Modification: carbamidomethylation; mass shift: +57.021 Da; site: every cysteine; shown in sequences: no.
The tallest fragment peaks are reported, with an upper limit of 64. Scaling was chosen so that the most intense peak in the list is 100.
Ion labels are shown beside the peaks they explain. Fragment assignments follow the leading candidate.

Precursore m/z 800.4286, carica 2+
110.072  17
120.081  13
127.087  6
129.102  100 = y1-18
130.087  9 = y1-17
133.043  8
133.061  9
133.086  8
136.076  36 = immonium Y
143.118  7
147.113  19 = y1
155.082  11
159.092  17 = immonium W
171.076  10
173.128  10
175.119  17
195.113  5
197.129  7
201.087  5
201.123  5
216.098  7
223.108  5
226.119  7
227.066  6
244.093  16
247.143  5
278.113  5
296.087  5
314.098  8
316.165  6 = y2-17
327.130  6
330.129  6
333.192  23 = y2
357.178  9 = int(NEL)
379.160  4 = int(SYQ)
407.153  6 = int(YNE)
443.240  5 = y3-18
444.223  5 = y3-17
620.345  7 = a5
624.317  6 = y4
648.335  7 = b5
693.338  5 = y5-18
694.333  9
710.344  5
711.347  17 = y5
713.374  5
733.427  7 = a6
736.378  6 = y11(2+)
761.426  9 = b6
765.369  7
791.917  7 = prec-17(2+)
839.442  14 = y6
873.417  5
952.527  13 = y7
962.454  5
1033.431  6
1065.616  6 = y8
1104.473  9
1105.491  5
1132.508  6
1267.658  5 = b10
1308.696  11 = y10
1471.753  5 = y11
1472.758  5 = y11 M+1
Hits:
  KYNELLKSYQWK (prob. 99%)
Modified residues: none
Formula: C76H114N18O20
Calculated mass: 1598.8457 Da
Share of listed intensity explained: 57%
Bonds covered: 9 of 11
Source protein: Clusterin (CLU, P10909)
Location: 340-351
Organism: Homo sapiens
Residues the ladder does not order: N3-E4, Y9-Q10

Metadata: The sample material stems from Homo sapiens. Sample details: strain: primary adipose-derived stem cells; medium: StemPro E8 serum- and albumin-free medium; time: 24 h preconditioning; method: nanoUPLC C18 reversed phase, Q Exactive Plus, positive mode, label-free. Proteins were proteolysed with trypsin. Fragment ions were generated by HCD.